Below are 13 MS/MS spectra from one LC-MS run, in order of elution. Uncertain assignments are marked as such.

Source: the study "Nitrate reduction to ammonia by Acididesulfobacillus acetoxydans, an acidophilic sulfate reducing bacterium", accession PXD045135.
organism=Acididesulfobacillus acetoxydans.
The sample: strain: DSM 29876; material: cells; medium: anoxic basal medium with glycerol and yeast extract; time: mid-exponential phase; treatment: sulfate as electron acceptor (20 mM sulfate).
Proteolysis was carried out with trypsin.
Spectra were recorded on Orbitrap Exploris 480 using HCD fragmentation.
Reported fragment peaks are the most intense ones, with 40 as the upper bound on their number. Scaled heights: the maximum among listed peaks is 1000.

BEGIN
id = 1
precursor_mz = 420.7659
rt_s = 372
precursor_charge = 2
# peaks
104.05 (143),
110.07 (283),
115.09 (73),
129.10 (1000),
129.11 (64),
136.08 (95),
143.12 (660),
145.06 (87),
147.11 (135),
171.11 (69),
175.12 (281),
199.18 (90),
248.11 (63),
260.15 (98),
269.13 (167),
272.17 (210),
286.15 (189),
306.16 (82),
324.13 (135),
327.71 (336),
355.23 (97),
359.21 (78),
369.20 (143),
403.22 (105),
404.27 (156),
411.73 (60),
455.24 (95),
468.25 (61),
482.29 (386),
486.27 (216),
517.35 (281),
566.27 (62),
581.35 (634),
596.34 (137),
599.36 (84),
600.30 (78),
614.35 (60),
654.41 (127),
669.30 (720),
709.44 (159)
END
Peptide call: unassigned

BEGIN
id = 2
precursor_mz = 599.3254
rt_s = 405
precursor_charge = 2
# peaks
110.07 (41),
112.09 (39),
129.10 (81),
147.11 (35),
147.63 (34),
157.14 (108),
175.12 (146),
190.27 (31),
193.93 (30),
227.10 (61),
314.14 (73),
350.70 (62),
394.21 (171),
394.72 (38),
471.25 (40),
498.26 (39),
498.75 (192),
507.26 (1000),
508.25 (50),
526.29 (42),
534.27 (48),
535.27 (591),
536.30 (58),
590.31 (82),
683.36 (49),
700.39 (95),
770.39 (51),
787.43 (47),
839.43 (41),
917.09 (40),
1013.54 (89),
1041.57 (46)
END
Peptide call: ALPESPGASGRR
Match confidence: 80%
Could also be: anything else [20%]
Explained peaks:
507.26  y10^2+
498.75  y10-NH3^2+
394.21  y8^2+
175.12  y1
157.14  a2
700.39  y7
314.14  int(PES)
350.70  y7^2+
227.10  int(PE)
770.39  y8-NH3
683.36  y7-NH3
787.43  y8
498.26  b5
112.09  imm. R-NH3

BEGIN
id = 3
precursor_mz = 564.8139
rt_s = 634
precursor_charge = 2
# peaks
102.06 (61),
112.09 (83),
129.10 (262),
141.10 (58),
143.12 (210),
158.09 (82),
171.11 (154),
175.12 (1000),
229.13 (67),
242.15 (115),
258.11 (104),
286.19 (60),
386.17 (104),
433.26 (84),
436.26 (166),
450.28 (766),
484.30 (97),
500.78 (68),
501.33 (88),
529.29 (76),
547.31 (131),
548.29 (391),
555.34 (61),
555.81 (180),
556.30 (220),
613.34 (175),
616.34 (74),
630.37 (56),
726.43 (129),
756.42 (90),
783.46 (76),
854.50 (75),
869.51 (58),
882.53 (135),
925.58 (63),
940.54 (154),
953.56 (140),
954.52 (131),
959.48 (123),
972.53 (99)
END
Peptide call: AGEQIEGLRR
Match confidence: 99%
Could also be: none
Explained peaks:
175.12  y1
556.30  precursor-NH3^2+
143.12  int(GL-CO)
555.81  precursor-H2O^2+
613.34  y5-NH3
436.26  y7^2+
171.11  int(GL)
726.43  y6-NH3
242.15  int(QI)
386.17  b4
258.11  b3
484.30  y4-NH3
501.33  y4
112.09  imm. R-NH3
158.09  y1-NH3
529.29  y9^2+
500.78  y8^2+
102.06  imm. E
630.37  y5

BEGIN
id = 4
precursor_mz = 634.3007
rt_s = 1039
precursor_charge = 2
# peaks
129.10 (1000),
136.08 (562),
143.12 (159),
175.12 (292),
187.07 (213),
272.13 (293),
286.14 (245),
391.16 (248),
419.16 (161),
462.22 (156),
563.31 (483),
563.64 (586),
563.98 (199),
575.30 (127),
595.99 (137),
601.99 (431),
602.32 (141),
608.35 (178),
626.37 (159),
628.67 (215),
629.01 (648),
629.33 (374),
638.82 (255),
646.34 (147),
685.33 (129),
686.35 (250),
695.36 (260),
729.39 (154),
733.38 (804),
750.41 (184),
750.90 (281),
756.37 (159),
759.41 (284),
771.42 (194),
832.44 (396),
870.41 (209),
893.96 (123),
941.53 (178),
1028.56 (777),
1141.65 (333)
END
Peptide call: no peptide assigned

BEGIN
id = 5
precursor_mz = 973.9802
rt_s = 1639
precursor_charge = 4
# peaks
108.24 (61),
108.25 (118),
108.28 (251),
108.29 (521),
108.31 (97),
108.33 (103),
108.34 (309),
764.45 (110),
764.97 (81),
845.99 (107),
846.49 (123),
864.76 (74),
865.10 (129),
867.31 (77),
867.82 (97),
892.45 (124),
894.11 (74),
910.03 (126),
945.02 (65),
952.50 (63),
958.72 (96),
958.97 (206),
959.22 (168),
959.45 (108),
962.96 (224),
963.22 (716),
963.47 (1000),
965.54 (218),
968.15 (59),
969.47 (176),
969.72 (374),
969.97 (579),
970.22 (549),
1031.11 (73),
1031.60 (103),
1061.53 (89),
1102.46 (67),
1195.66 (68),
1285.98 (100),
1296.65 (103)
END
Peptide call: unknown

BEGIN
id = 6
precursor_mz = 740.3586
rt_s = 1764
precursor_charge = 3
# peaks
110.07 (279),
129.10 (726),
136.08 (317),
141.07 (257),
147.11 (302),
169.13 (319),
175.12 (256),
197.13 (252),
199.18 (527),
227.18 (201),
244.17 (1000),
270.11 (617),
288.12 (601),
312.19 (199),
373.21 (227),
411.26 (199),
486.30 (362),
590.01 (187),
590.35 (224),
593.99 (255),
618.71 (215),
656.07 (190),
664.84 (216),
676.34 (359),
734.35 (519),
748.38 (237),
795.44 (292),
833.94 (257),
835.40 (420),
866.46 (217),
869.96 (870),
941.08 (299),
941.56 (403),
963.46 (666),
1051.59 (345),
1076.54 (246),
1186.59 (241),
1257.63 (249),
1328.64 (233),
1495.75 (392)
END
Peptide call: unknown

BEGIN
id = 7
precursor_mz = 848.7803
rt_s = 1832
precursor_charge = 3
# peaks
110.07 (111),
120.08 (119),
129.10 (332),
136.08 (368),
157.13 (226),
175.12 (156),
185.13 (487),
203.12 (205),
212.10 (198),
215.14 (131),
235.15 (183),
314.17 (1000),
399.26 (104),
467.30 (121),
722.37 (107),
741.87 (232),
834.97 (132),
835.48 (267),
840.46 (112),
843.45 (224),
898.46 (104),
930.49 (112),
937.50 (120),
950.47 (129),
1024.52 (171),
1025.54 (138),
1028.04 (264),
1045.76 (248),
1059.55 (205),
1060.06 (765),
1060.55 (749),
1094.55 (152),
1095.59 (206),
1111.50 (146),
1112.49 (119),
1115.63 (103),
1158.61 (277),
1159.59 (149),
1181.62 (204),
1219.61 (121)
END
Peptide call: no peptide assigned

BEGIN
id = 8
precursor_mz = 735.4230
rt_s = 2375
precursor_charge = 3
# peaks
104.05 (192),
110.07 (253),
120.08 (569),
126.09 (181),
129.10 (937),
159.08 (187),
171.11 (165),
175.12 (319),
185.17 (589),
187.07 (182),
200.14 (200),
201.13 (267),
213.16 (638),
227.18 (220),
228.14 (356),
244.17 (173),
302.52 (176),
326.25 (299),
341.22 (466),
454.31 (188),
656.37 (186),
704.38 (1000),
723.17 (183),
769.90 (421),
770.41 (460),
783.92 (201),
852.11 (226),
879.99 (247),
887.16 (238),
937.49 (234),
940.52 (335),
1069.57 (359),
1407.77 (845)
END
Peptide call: LVILNLMPAK[+42.0106]EATETHLLR
Match confidence: 90%
Could also be: none
Explained peaks:
704.38  y12^2+
1407.77  y12
213.16  b2
185.17  a2
341.22  int(ILN)
770.41  y13^2+ M+1
769.90  y13^2+
1069.57  y9
228.14  int(LN)
940.52  y8
175.12  y1
326.25  b3
110.07  imm. H
227.18  int(IL)
200.14  int(LN-CO)
104.05  imm. M
454.31  int(ILNL)
126.09  imm. K(ac)-NH3

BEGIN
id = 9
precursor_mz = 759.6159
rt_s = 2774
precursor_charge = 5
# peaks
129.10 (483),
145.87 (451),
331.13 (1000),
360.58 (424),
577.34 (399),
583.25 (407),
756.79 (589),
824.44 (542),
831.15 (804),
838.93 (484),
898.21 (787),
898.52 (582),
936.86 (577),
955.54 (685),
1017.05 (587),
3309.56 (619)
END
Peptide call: unidentified

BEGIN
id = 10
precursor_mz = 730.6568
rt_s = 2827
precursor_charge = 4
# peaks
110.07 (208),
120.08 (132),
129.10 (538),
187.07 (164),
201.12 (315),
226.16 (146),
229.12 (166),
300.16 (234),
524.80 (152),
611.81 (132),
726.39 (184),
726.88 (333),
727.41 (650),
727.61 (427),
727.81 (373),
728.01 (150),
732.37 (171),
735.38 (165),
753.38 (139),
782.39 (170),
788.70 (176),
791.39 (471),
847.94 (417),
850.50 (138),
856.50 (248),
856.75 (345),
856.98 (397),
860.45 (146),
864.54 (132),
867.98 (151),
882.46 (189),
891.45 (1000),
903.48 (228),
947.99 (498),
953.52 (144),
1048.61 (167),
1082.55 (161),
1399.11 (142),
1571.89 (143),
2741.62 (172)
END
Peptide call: no confident match

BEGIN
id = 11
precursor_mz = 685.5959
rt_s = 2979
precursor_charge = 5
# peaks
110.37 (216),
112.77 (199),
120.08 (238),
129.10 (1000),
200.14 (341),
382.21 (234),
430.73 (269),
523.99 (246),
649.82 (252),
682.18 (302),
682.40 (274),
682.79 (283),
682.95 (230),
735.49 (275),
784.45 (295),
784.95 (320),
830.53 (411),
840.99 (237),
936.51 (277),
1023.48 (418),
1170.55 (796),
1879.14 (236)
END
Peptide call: none found

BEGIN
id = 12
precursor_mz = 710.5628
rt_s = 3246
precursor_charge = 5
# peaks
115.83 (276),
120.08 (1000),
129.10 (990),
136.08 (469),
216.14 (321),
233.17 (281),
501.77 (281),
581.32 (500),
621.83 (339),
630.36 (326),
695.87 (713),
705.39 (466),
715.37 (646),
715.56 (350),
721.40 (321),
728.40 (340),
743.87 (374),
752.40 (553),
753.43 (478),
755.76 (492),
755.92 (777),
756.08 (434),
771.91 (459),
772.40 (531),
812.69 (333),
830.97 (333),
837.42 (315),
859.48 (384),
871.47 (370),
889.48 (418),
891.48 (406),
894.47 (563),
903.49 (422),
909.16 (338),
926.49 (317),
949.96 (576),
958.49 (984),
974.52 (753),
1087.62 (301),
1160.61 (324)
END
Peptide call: GFKEIVEGKHDDMPEDAFLMVGTIDEVAEKAK
Match confidence: 50%
Could also be: anything else [50%]
Explained peaks:
120.08  imm. F
129.10  y1-H2O
695.87  y13^2+
752.40  y14^2+
889.48  y8
743.87  b13^2+
621.83  y12-NH3^2+
1160.61  y11
501.77  y9^2+

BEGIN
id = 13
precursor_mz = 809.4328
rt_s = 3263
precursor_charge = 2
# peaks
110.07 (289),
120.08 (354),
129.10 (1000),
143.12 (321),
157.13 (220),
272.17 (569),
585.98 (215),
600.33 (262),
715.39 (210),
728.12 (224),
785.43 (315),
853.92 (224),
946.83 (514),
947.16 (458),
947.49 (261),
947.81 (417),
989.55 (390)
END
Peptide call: RHTYARMARSVNR
Match confidence: 60%
Could also be: anything else [40%]
Explained peaks:
989.55  y8
785.43  b6
110.07  imm. H